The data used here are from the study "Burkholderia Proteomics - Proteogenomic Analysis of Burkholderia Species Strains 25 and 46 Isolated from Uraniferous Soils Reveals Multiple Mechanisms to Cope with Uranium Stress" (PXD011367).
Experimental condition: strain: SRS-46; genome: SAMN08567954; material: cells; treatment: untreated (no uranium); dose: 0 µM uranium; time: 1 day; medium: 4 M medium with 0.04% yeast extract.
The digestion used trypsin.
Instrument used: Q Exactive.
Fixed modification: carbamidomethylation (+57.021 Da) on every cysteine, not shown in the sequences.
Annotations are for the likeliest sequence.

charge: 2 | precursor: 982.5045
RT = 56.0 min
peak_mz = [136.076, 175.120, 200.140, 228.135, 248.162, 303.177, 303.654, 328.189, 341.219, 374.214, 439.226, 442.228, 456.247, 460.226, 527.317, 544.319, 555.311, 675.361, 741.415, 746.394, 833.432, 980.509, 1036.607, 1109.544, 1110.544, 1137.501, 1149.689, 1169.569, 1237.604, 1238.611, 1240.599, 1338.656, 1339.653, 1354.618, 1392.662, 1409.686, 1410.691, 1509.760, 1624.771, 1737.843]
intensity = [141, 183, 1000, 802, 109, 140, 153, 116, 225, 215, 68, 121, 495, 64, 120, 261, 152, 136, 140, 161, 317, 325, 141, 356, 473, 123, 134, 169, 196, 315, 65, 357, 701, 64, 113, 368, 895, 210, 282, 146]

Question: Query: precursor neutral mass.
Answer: 1962.994 Da; that is (m/z − 1.00728) times 2.

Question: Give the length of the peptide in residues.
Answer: Its length is 19 residues.

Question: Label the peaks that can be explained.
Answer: 175.120 y1 +R, 303.177 y3 +GA, 374.214 y4 +A, 544.319 y6 +GL, 675.361 y7 +M, 746.394 y8 +A, 833.432 y9 +S, 980.509 y10 +F, 1109.544 y11 +E, 1237.604 y12 +Q, 1338.656 y13 +T, 1409.686 y14 +A, 228.135 b2 +NI, 341.219 b3 +L, 456.247 b4 +D, 555.311 b5 +V, 1392.662 y14-NH3, 439.226 b4-NH3, 200.140 a2, 527.317 a5, 328.189 int LDV, 1110.544 y11 13C

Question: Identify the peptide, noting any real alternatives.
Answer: NILDVATQEFSAMGLAGAR
How sure: 99%
Alternatives: nothing close

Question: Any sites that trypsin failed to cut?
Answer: The peptide contains none.

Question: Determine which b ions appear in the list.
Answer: b2, b3, b4 and b5.

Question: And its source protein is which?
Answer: TetR family transcriptional regulator (WT26_33065, A0A1B4Q317, Burkholderia cepacia), residues 31 to 49 (shared; other genes: 11).